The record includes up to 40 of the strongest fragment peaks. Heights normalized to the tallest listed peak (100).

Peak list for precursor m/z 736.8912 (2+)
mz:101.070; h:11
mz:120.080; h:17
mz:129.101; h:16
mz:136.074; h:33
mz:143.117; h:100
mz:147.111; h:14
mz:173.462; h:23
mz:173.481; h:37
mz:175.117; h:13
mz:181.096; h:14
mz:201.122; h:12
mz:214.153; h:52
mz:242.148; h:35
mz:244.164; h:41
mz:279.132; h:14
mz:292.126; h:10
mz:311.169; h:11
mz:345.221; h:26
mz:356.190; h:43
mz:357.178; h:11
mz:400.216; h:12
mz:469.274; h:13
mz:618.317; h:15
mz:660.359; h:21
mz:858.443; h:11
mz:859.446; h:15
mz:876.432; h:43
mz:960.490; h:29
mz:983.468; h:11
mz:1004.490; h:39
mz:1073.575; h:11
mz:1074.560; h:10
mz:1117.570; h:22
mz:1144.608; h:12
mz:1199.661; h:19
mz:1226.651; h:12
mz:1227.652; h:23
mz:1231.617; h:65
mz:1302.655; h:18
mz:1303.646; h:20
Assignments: 175.117 y1 +R, 345.221 y3 +GL, 660.359 y6 +LSD, 876.432 y8 +TD, 1004.490 y9 +Q, 1117.570 y10 +L, 1231.617 y11 +N, 1302.655 y12 +A, 242.148 b2 +(cam)-IA, 356.190 b3 +N, 469.274 b4 +L, 143.117 a1, 214.153 a2, 201.122 internal LS, 101.070 immonium Q
Hits: {"(cam)-IANLQTDLSDGLR": 0.85}
Mods: carbamidomethylation on the N-terminus; Formula: C61H105N19O23; Error: +3.2 ppm; Intensity explained: 54%; Backbone bonds with an ion: 8 of 12; Source protein: Filamin-A-like isoform X2 (ROHU_022969, A0A498MUQ8); Residues: 37-49; Taxon: Labeo rohita; Precursor neutral mass: 1471.768 Da; Order taken from the database: T6-D7, L8-D10, G11-L12

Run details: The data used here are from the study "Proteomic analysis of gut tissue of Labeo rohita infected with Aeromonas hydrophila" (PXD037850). Derived from Labeo rohita. Conditions of this sample: material: intestine tissue; treatment: vehicle (PBS injection); time: 48 hours post infection. The digest was prepared with trypsin. Measured on Orbitrap Fusion (HCD).